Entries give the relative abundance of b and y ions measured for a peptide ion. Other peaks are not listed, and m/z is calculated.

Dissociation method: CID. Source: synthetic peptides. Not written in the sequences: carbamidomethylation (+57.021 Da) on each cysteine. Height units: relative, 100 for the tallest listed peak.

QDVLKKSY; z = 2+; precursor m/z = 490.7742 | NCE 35
m/z 182.081: 66.7 "y1"
m/z 269.113: 66.7 "y2"
m/z 397.208: 33.3 "y3"
m/z 400.237: 100.0 "b7 2+"
m/z 525.303: 33.3 "y4"
m/z 638.387: 33.3 "y5"
m/z 712.435: 33.3 "b6"
m/z 737.456: 66.7 "y6"
m/z 799.467: 66.7 "b7"

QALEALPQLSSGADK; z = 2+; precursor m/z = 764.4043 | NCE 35
m/z 313.187: 3.0 "b3"
m/z 390.198: 2.0 "y4"
m/z 442.230: 3.0 "b4"
m/z 451.733: 1.0 "y9 2+"
m/z 477.230: 3.0 "y5"
m/z 513.267: 5.0 "b5"
m/z 564.262: 7.0 "y6"
m/z 608.314: 5.0 "y12 2+"
m/z 626.351: 15.0 "b6"
m/z 664.856: 2.0 "y13 2+"
m/z 677.346: 3.0 "y7"
m/z 700.375: 2.0 "y14 2+"
m/z 723.404: 2.0 "b7"
m/z 805.405: 1.0 "y8"
m/z 851.462: 1.0 "b8"
m/z 902.458: 100.0 "y9"
m/z 964.546: 2.0 "b9"
m/z 1015.542: 17.0 "y10"
m/z 1051.578: 1.0 "b10"
m/z 1086.579: 12.0 "y11"
m/z 1215.622: 7.0 "y12"
m/z 1328.706: 4.0 "y13"
m/z 1381.696: 1.0 "b14"

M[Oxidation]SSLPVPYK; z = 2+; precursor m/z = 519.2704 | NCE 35
m/z 235.075: 25.0 "b2"
m/z 310.176: 3.0 "y2"
m/z 322.107: 12.0 "b3"
m/z 358.721: 12.0 "y6 2+"
m/z 402.237: 5.0 "y7 2+"
m/z 407.229: 100.0 "y3"
m/z 435.191: 19.0 "b4"
m/z 506.297: 6.0 "y4"
m/z 532.244: 2.0 "b5"
m/z 603.350: 92.0 "y5"
m/z 631.312: 38.0 "b6"
m/z 716.434: 30.0 "y6"
m/z 728.365: 1.0 "b7"
m/z 803.466: 33.0 "y7"
m/z 890.498: 11.0 "y8"
m/z 891.428: 11.0 "b8"

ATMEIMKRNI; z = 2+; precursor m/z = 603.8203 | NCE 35
m/z 246.145: 3.3 "y2"
m/z 331.194: 10.0 "y5 2+"
m/z 402.246: 53.3 "y3"
m/z 403.201: 3.3 "b7 2+"
m/z 433.175: 26.7 "b4"
m/z 452.258: 11.7 "y7 2+"
m/z 481.252: 5.0 "b8 2+"
m/z 517.778: 100.0 "y8 2+"
m/z 530.341: 60.0 "y4"
m/z 538.273: 90.0 "b9 2+"
m/z 568.302: 15.0 "y9 2+"
m/z 661.381: 80.0 "y5"
m/z 677.300: 3.3 "b6"
m/z 774.465: 66.7 "y6"
m/z 903.508: 20.0 "y7"
m/z 961.496: 26.7 "b8"
m/z 1034.549: 3.3 "y8"
m/z 1135.596: 3.3 "y9"

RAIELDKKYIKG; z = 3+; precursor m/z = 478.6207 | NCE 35
m/z 204.134: 7.3 "y2"
m/z 228.146: 3.6 "b2"
m/z 304.692: 5.5 "y5 2+"
m/z 317.218: 3.6 "y3"
m/z 341.230: 3.6 "b3"
m/z 368.739: 69.1 "y6 2+"
m/z 413.743: 3.6 "b7 2+"
m/z 426.253: 12.7 "y7 2+"
m/z 470.272: 30.9 "b4"
m/z 559.322: 9.1 "b9 2+"
m/z 583.356: 10.9 "b5"
m/z 603.858: 3.6 "y10 2+"
m/z 608.377: 20.0 "y5"
m/z 615.864: 29.1 "b10 2+"
m/z 639.377: 3.6 "y11 2+"
m/z 679.911: 5.5 "b11 2+"
m/z 698.383: 100.0 "b6"
m/z 826.478: 12.7 "b7"

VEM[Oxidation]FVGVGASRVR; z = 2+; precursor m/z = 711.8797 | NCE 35
m/z 229.118: 3.1 "b2"
m/z 274.187: 4.6 "y2"
m/z 372.727: 1.5 "y7 2+"
m/z 376.154: 6.2 "b3"
m/z 401.238: 6.2 "y8 2+"
m/z 430.288: 4.6 "y3"
m/z 450.772: 6.2 "y9 2+"
m/z 517.320: 3.1 "y4"
m/z 523.222: 9.2 "b4"
m/z 524.307: 15.4 "y10 2+"
m/z 588.358: 6.2 "y5"
m/z 597.824: 100.0 "y11 2+"
m/z 622.291: 6.2 "b5"
m/z 645.379: 18.5 "y6"
m/z 662.346: 20.0 "y12 2+"
m/z 679.312: 40.0 "b6"
m/z 744.448: 3.1 "y7"
m/z 778.380: 3.1 "b7"
m/z 801.469: 15.4 "y8"
m/z 900.537: 4.6 "y9"
m/z 1047.606: 3.1 "y10"
m/z 1149.572: 4.6 "b11"
m/z 1248.641: 16.9 "b12"

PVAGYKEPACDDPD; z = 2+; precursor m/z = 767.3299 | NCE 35
m/z 231.098: 18.0 "y2"
m/z 268.166: 3.0 "b3"
m/z 325.187: 2.0 "b4"
m/z 346.124: 9.0 "y3"
m/z 373.198: 1.0 "b7 2+"
m/z 461.151: 3.0 "y4"
m/z 488.250: 8.0 "b5"
m/z 523.708: 2.0 "y9 2+"
m/z 537.258: 6.0 "b10 2+"
m/z 594.771: 14.0 "b11 2+"
m/z 605.240: 2.0 "y10 2+"
m/z 616.345: 16.0 "b6"
m/z 621.182: 12.0 "y5"
m/z 633.751: 3.0 "y11 2+"
m/z 652.285: 70.0 "b12 2+"
m/z 669.269: 16.0 "y12 2+"
m/z 692.219: 10.0 "y6"
m/z 700.811: 14.0 "b13 2+"
m/z 718.804: 8.0 "y13 2+"
m/z 745.388: 57.0 "b7"
m/z 789.272: 35.0 "y7"
m/z 842.441: 2.0 "b8"
m/z 913.478: 20.0 "b9"
m/z 918.315: 10.0 "y8"
m/z 1046.410: 13.0 "y9"
m/z 1073.508: 13.0 "b10"
m/z 1188.535: 20.0 "b11"
m/z 1209.473: 5.0 "y10"
m/z 1266.494: 12.0 "y11"
m/z 1303.562: 100.0 "b12"
m/z 1337.531: 29.0 "y12"
m/z 1436.600: 1.0 "y13"

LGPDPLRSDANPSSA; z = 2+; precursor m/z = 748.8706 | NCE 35
m/z 361.172: 31.0 "y4"
m/z 383.193: 19.0 "b4"
m/z 475.215: 7.0 "y5"
m/z 476.248: 1.0 "b9 2+"
m/z 511.767: 4.0 "b10 2+"
m/z 546.252: 12.0 "y6"
m/z 557.778: 4.0 "y11 2+"
m/z 568.788: 7.0 "b11 2+"
m/z 593.329: 4.0 "b6"
m/z 615.291: 2.0 "y12 2+"
m/z 617.315: 11.0 "b12 2+"
m/z 660.831: 42.0 "b13 2+"
m/z 661.279: 18.0 "y7"
m/z 663.818: 27.0 "y13 2+"
m/z 692.329: 9.0 "y14 2+"
m/z 704.347: 60.0 "b14 2+"
m/z 836.462: 1.0 "b8"
m/z 904.412: 3.0 "y9"
m/z 951.489: 10.0 "b9"
m/z 1022.527: 16.0 "b10"
m/z 1114.549: 44.0 "y11"
m/z 1136.569: 100.0 "b11"
m/z 1229.576: 1.0 "y12"

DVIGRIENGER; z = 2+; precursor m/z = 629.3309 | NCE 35
m/z 215.103: 2.0 "b2"
m/z 361.183: 2.0 "y3"
m/z 437.230: 1.0 "y7 2+"
m/z 465.741: 3.0 "y8 2+"
m/z 475.226: 16.0 "y4"
m/z 522.283: 4.0 "y9 2+"
m/z 541.309: 6.0 "b5"
m/z 542.275: 1.0 "b10 2+"
m/z 571.817: 100.0 "y10 2+"
m/z 604.269: 6.0 "y5"
m/z 654.393: 2.0 "b6"
m/z 717.353: 9.0 "y6"
m/z 783.436: 15.0 "b7"
m/z 897.479: 3.0 "b8"
m/z 954.500: 2.0 "b9"
m/z 1083.543: 14.0 "b10"

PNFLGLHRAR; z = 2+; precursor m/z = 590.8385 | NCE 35
m/z 175.119: 19.5 "y1"
m/z 212.103: 61.0 "b2"
m/z 246.156: 28.6 "y2"
m/z 326.704: 2.6 "y5 2+"
m/z 355.214: 6.5 "y6 2+"
m/z 359.171: 100.0 "b3"
m/z 390.214: 1.3 "b7 2+"
m/z 402.257: 13.0 "y3"
m/z 411.756: 23.4 "y7 2+"
m/z 468.264: 16.9 "b8 2+"
m/z 472.255: 22.1 "b4"
m/z 485.291: 64.9 "y8 2+"
m/z 503.783: 22.1 "b9 2+"
m/z 529.277: 10.4 "b5"
m/z 539.316: 46.8 "y4"
m/z 542.312: 48.0 "y9 2+"
m/z 642.361: 15.6 "b6"
m/z 652.400: 10.4 "y5"
m/z 709.422: 50.6 "y6"
m/z 779.420: 26.0 "b7"
m/z 822.506: 16.9 "y7"
m/z 935.521: 42.8 "b8"
m/z 969.574: 7.8 "y8"
m/z 1006.558: 76.6 "b9"
m/z 1083.617: 1.3 "y9"

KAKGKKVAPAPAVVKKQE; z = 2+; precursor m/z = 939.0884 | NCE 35
m/z 276.119: 1.0 "y2"
m/z 328.234: 6.0 "b3"
m/z 385.256: 4.0 "b4"
m/z 404.214: 15.0 "y3"
m/z 454.806: 1.0 "b9 2+"
m/z 485.290: 1.0 "y9 2+"
m/z 513.351: 18.0 "b5"
m/z 532.309: 19.0 "y4"
m/z 574.369: 4.0 "b12 2+"
m/z 623.903: 18.0 "b13 2+"
m/z 631.377: 13.0 "y5"
m/z 641.446: 13.0 "b6"
m/z 673.438: 42.0 "b14 2+"
m/z 682.917: 1.0 "y13 2+"
m/z 730.446: 5.0 "y6"
m/z 737.485: 35.0 "b15 2+"
m/z 740.514: 28.0 "b7"
m/z 746.964: 2.0 "y14 2+"
m/z 775.475: 10.0 "y15 2+"
m/z 801.483: 100.0 "y7"
m/z 811.551: 64.0 "b8"
m/z 839.522: 29.0 "y16 2+"
m/z 865.562: 90.0 "b17 2+"
m/z 875.041: 62.0 "y17 2+"
m/z 898.536: 28.0 "y8"
m/z 908.604: 3.0 "b9"
m/z 969.573: 3.0 "y9"
m/z 979.641: 29.0 "b10"
m/z 1066.625: 59.0 "y10"
m/z 1137.663: 43.0 "y11"
m/z 1147.731: 11.0 "b12"
m/z 1236.731: 24.0 "y12"
m/z 1246.799: 31.0 "b13"
m/z 1345.868: 44.0 "b14"
m/z 1364.826: 24.0 "y13"
m/z 1473.963: 37.0 "b15"
m/z 1492.921: 4.0 "y14"
m/z 1549.942: 16.0 "y15"
m/z 1602.058: 2.0 "b16"

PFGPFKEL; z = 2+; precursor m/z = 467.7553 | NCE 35
m/z 245.128: 31.0 "b2"
m/z 261.145: 3.0 "y2"
m/z 302.150: 14.0 "b3"
m/z 337.687: 3.0 "b6 2+"
m/z 345.695: 2.0 "y6 2+"
m/z 389.239: 10.0 "y3"
m/z 399.203: 1.0 "b4"
m/z 402.208: 39.0 "b7 2+"
m/z 419.229: 4.0 "y7 2+"
m/z 536.308: 2.0 "y4"
m/z 546.271: 17.0 "b5"
m/z 633.361: 13.0 "y5"
m/z 674.366: 23.0 "b6"
m/z 690.382: 100.0 "y6"
m/z 803.409: 8.0 "b7"
m/z 837.451: 18.0 "y7"